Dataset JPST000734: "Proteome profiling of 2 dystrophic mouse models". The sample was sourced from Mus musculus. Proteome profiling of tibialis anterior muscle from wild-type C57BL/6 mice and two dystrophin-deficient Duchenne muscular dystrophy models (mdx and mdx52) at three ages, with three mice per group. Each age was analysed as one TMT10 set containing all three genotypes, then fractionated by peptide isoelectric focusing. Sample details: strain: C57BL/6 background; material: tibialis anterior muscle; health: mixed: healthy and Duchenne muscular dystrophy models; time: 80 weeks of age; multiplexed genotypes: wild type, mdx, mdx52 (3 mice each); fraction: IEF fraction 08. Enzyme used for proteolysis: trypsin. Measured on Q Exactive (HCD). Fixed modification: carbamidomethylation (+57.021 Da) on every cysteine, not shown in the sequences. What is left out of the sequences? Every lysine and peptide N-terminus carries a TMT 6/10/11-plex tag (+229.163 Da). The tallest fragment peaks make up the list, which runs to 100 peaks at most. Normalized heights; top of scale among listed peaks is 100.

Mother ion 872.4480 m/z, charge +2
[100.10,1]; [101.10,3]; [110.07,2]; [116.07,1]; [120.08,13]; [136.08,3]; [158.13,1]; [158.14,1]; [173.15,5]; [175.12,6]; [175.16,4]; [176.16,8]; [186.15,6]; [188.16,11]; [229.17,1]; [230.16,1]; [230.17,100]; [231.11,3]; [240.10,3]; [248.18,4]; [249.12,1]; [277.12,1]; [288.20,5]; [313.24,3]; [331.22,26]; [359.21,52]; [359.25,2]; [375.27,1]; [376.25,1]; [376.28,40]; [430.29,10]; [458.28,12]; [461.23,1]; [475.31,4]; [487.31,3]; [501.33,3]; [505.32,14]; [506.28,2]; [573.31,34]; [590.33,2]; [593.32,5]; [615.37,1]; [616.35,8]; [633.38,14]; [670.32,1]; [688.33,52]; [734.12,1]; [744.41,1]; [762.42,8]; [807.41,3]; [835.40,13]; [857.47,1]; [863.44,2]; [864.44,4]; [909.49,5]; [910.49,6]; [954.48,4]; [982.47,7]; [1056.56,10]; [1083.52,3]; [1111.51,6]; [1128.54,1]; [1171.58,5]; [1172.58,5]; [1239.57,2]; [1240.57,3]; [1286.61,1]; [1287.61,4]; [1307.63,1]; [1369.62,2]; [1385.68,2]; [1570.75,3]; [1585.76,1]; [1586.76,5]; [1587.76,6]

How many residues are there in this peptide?
Number of residues: 10.

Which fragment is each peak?
120.08 [Imm-F]; 230.17 [tag ion]; 249.12 [int. FE-CO]; 277.12 [int. FE]; 331.22 [a(1)]; 359.21 [b(1)]; 359.25 [y(1)-NH3]; 376.28 [y(1)]; 430.29 [a(2)]; 458.28 [b(2)]; 487.31 [y(2)-H2O]; 505.32 [y(2)]; 573.31 [b(3)]; 615.37 [y(3)-H2O]; 616.35 [y(3)-NH3]; 633.38 [y(3)]; 670.32 [b(4)-H2O]; 688.33 [b(4)]; 744.41 [y(4)-H2O]; 762.42 [y(4)]; 807.41 [a(5)]; 835.40 [b(5)]; 863.44 [parent-H2O²⁺]; 909.49 [y(5)]; 954.48 [a(6)]; 982.47 [b(6)]; 1056.56 [y(6)]; 1083.52 [a(7)]; 1111.51 [b(7)]; 1171.58 [y(7)]; 1172.58 [y(7) iso1]; 1239.57 [b(8)]; 1240.57 [b(8) iso1]; 1286.61 [y(8)]; 1385.68 [y(9)]

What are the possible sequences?
EVDDFFEQEK (very strong)

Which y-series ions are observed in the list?
y1, y2, y3, y4, y5, y6, y7, y8 and y9.

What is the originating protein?
Sorting nexin-5 (Snx5, Q9D8U8), residues 204 to 213.